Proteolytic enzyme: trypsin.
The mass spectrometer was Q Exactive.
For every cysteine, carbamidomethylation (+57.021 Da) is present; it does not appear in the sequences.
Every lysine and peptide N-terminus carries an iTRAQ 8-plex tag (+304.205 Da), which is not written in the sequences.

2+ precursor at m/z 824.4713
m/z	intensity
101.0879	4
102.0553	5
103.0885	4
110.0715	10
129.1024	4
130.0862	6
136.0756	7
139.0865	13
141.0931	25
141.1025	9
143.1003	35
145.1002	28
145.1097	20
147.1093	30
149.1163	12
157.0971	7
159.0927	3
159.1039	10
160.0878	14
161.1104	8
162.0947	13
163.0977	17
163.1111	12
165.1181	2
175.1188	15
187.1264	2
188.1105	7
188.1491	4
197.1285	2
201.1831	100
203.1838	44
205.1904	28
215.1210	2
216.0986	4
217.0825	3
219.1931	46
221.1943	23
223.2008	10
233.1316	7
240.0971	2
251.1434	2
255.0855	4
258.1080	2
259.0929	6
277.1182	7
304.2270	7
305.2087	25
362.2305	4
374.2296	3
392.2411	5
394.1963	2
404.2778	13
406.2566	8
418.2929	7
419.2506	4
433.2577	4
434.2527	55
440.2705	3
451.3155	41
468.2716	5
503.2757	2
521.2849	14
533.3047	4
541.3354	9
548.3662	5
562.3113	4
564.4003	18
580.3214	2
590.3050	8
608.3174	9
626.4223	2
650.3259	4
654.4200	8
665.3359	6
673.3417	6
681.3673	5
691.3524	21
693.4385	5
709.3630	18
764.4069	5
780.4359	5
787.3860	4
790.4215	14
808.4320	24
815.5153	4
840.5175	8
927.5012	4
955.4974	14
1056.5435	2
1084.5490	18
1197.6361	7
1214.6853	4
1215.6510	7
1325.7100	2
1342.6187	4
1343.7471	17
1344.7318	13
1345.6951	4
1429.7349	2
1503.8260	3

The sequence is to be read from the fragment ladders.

The neutral mass of the precursor (m/z 824.4713, 2+) is 1646.928 Da.

From a start of water plus a proton (19.018), the y ions read from the C-terminal end:
y1 451.3155: +432.2977 = K(+304.21)
y2 564.4003: +113.0848 = L/I
y3 693.4385: +129.0382 = E
y4 840.5175: +147.0790 = F
y? 1214.6853: +374.1678 = unidentified residues
Whole peptide (MH+) minus the last y ion: 433.25 = E with the terminal +304.21

Reading the b ions from the N-terminus, with a proton (1.007) as the start:
b1 434.2527: +433.2454 = E with the terminal +304.21
b2 521.2849: +87.0322 = S
b3 608.3174: +87.0325 = S
b4 709.3630: +101.0456 = T
b5 808.4320: +99.0690 = V
b6 955.4974: +147.0654 = F
b7 1084.5490: +129.0516 = E
b8 1197.6361: +113.0871 = L/I
Beyond the last b ion, up to the whole peptide (MH+, less water): 432.29 = K(+304.21)

ESSTVFELK is the matched peptide, and its calculated mass is 1646.934 Da. Caveat: nothing in these steps tells L from I.

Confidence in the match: 0.99
Fragment ions:
mz,ion
451.3155,y1
564.4003,y2
693.4385,y3
840.5175,y4
1214.6853,y8
434.2527,b1
521.2849,b2
608.3174,b3
709.3630,b4
808.4320,b5
955.4974,b6
1084.5490,b7
1197.6361,b8
503.2757,b2-H2O
590.3050,b3-H2O
691.3524,b4-H2O
790.4215,b5-H2O
406.2566,a1
580.3214,a3
681.3673,a4
780.4359,a5
927.5012,a6
1056.5435,a7
102.0553,immonium E
305.2087,cleaved tag